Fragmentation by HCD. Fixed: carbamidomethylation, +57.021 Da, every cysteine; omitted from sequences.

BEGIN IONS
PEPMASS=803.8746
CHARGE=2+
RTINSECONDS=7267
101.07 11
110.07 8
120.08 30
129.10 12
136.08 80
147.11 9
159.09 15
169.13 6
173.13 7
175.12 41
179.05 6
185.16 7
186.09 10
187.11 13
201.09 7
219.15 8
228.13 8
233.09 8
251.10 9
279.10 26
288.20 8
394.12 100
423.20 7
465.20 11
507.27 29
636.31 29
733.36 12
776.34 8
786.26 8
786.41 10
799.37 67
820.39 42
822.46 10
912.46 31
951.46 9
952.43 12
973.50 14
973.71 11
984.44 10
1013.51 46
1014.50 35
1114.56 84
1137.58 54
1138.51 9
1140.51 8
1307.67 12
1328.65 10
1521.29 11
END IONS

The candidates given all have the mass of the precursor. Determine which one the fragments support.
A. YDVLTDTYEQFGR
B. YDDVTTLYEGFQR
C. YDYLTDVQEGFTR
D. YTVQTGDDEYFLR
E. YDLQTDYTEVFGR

Candidate B.

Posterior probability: 99%
Interpreted peaks: 101.07 -> immonium Q, 120.08 -> immonium F, 136.08 -> immonium Y, 175.12 -> y1, 251.10 -> a2, 279.10 -> b2, 394.12 -> b3, 507.27 -> y4, 636.31 -> y5, 799.37 -> y6, 912.46 -> y7, 1013.51 -> y8, 1114.56 -> y9, 1328.65 -> y11